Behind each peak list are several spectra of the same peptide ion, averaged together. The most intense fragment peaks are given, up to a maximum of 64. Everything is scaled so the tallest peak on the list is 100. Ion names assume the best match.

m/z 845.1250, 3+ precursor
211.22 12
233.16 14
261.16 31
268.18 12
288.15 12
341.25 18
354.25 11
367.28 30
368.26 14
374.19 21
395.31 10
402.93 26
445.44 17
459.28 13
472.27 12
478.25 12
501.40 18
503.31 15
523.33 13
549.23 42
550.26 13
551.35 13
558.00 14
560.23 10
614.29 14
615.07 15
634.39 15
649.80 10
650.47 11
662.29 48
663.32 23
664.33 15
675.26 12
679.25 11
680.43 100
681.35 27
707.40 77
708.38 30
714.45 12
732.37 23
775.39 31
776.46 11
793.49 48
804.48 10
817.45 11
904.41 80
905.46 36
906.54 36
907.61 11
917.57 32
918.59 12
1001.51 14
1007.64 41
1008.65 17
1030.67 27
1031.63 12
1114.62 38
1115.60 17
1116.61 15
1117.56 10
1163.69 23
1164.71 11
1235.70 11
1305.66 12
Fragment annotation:
675.26  y7
1235.70  y13
478.25  b4
549.23  b5
662.29  b6
775.39  b7
904.41  b8
1001.51  b9
501.40  b9++
1114.62  b10
558.00  b10++
614.29  b11++
649.80  b12++
550.26  b5 iso1
663.32  b6 iso1
905.46  b8 iso1
1115.60  b10 iso1
Top hit: Q(-17.03)HNDAILEPLIAAGVTLL(+6.02)PN(+0.98)TSGAK [tentative] / Q(-17.03)HN(+0.98)DAILEPLIAAGVTLL(+6.02)PNTSGAK [tentative]
Organism: Escherichia coli

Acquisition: Sample: Escherichia coli. Fragmentation: HCD. Expect fragment mass errors of up to 0.5 m/z.